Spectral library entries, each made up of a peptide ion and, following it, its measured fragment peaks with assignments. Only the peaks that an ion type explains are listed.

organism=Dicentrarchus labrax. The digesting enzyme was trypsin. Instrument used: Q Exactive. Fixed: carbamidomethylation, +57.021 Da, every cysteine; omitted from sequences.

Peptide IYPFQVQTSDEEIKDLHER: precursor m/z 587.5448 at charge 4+
#1 [175.119,261] y1
#2 [249.160,1000] a2
#3 [277.154,243] b2
#4 [304.162,125] y2
#5 [373.187,831] internal-PFQ
#6 [374.120,97] internal-DEE
#7 [399.217,104] y6++
#8 [441.220,237] y3
#9 [455.759,103] y7++
#10 [472.255,229] internal-PFQV
#11 [554.305,514] y4
#12 [584.801,150] y9++
#13 [642.315,149] y10++
#14 [649.335,96] b5
#15 [669.331,577] y5
#16 [685.830,196] y11++
#17 [736.353,412] y12++
#18 [791.377,89] y13-H2O++
#19 [791.872,280] y13-NH3++
#20 [797.426,531] y6
#21 [800.384,127] y13++
#22 [849.918,168] y14++
#23 [905.437,141] y15-NH3++
#24 [910.509,295] y7
#25 [1039.552,151] y8
#26 [1168.596,86] y9
#27 [1283.629,104] y10
#28 [1370.656,119] y11
#29 [1471.702,134] y12
Confidence: 99%